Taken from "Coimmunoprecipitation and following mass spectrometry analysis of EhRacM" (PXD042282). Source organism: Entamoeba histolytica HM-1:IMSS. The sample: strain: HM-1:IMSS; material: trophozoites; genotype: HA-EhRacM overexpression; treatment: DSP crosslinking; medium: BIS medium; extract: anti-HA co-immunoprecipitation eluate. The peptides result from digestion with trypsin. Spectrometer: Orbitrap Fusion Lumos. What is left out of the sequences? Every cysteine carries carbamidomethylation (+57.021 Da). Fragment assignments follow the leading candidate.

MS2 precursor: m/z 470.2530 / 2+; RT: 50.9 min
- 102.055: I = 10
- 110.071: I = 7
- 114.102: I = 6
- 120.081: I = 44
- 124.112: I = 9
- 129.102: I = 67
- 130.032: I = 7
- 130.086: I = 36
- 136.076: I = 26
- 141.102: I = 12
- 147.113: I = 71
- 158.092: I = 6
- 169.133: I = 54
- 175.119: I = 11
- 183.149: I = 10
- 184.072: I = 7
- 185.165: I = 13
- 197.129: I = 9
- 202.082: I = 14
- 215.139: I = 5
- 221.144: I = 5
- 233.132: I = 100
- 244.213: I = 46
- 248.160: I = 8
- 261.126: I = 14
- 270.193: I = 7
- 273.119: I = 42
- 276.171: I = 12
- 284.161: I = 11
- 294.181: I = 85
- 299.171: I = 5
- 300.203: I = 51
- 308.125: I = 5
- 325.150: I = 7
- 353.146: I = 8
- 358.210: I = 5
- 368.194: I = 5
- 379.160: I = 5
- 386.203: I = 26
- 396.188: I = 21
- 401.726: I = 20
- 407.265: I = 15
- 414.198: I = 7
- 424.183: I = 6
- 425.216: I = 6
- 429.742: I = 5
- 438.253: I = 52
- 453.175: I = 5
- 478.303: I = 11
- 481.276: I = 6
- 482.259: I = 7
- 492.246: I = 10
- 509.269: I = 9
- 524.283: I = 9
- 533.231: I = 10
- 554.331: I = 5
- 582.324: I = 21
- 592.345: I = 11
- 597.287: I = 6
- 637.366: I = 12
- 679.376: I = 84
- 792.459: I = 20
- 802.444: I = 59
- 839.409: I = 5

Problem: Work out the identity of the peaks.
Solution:
  120.081 imm(F)
  129.102 y1-H2O
  130.086 y1-NH3
  147.113 y1
  197.129 b2-CH4SO
  233.132 a2
  261.126 b2
  273.119 int. SNA
  276.171 y2-H2O
  284.161 b3-CH4SO
  294.181 y2
  299.171 int. NAI
  386.203 int. LSNA
  407.265 y3
  438.253 parent-CH4SO²⁺
  478.303 y4
  582.324 b6-CH4SO
  592.345 y5
  679.376 y6
  792.459 y7

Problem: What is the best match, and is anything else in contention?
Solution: M(ox)LSNAIFK
Match confidence: confident, 99%
Could also be: none

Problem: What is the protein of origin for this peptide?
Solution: Nucleoside transporter, putative (EHI_169580, C4M8V2), residues 138 to 145.

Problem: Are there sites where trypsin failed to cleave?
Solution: None present.